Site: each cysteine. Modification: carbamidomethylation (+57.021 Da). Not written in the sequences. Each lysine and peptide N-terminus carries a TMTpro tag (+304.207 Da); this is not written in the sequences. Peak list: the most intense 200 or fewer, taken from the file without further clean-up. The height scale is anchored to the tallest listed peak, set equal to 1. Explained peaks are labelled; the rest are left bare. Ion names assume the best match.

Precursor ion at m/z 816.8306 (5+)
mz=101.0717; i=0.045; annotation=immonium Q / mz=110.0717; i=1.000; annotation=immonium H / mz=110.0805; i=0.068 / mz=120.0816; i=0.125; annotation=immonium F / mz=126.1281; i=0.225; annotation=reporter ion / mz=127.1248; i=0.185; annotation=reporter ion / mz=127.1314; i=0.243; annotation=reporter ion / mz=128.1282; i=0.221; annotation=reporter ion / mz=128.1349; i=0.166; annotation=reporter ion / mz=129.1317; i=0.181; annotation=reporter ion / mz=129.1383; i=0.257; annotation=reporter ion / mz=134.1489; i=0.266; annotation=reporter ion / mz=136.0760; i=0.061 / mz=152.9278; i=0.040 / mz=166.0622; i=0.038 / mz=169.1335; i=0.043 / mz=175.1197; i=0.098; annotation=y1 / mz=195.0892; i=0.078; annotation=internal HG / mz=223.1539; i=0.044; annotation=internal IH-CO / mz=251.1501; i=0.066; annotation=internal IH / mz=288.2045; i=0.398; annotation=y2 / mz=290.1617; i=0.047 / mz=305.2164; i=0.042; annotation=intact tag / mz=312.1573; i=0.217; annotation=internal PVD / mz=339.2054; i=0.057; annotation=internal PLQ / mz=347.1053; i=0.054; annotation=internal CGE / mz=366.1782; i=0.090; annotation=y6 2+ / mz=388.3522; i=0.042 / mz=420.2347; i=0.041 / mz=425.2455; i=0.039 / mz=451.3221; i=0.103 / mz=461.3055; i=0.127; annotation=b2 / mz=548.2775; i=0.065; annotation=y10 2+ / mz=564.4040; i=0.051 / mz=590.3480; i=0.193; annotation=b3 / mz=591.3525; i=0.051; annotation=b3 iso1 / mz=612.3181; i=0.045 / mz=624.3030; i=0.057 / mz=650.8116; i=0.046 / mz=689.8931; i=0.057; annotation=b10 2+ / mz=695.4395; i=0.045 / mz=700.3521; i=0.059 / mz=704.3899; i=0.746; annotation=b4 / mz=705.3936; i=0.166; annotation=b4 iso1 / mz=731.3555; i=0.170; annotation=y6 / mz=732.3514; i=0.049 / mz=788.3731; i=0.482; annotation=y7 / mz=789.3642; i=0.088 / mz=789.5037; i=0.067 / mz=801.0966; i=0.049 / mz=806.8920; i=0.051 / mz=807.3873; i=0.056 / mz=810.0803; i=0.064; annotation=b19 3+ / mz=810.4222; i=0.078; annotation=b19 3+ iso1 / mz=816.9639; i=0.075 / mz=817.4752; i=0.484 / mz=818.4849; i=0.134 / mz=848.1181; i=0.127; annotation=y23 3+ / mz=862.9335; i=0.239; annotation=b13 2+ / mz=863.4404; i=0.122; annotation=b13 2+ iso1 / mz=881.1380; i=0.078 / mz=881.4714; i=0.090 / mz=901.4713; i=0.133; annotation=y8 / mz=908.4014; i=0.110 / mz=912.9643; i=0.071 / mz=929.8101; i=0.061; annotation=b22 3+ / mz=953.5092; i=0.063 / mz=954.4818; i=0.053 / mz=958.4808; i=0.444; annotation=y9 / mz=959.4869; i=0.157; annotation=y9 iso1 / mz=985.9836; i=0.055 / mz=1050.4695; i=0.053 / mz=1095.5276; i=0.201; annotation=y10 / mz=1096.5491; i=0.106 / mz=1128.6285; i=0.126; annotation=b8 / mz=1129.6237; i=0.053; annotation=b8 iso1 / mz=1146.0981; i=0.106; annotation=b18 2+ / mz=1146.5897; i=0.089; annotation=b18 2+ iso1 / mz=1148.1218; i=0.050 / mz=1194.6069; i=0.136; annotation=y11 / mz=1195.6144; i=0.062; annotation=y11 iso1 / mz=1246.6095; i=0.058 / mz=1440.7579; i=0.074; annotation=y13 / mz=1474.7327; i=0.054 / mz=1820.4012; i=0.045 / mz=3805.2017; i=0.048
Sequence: GVENIPVDIHCGEPLQIDHLVFVVHGIGPACDLR (99%)
PTMs: only the fixed ones
Chemical formula: C175[13C]7H288N48[15N]2O52S2
Theoretical neutral mass: 4079.1046 Da
Precursor mass error: +3.0 ppm
Share of listed intensity explained: 75%
Backbone bonds with an ion: 19 of 33
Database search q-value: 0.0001
Species: Mus musculus
Residues whose order the peaks leave open: G1-V2, I5-D8, I9-H10, G12-E13, P14-D18, L20-V21, P29-D32

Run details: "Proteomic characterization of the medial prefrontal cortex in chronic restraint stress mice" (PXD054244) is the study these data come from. This sample is of Mus musculus origin. Conditions of this sample: material: medial prefrontal cortex. Cleaved with trypsin. These spectra were measured on Orbitrap Fusion Lumos.